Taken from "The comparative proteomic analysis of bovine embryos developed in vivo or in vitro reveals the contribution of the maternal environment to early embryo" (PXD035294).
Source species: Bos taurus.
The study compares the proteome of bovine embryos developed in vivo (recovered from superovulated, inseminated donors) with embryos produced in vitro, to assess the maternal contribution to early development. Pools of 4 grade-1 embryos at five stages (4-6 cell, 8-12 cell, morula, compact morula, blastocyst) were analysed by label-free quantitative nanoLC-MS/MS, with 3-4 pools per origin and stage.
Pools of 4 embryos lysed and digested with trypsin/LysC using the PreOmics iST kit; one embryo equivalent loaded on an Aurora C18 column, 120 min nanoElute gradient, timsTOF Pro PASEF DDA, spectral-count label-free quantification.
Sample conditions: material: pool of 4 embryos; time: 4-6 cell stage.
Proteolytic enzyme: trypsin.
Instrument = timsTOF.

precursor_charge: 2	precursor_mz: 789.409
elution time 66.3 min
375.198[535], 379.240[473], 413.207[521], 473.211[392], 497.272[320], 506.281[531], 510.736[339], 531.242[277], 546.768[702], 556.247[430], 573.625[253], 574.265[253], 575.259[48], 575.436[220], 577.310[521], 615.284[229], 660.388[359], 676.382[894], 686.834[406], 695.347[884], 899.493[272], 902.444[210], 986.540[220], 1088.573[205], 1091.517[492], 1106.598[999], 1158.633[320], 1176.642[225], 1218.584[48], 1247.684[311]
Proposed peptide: AVC(cam)AATSQLVSELTK (fairly high, 90%)
Molecular formula: C66H116N18O24S; Intensity explained: 41%; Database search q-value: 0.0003; Source protein: DIAPH1 protein (A0ABI0P1R2); Taxon: Bos taurus; Precursor neutral mass: 1576.803 Da
Labelled peaks: {"473.21": "b_5", "556.25": "b_6-H2O", "574.27": "b_6", "577.31": "y_5", "676.38": "y_6", "695.35": "y_13-H2O^2", "902.44": "b_9", "986.54": "y_9-H2O", "1088.57": "y_10-NH3", "1158.63": "y_11-H2O", "1176.64": "y_11", "1247.68": "y_12"}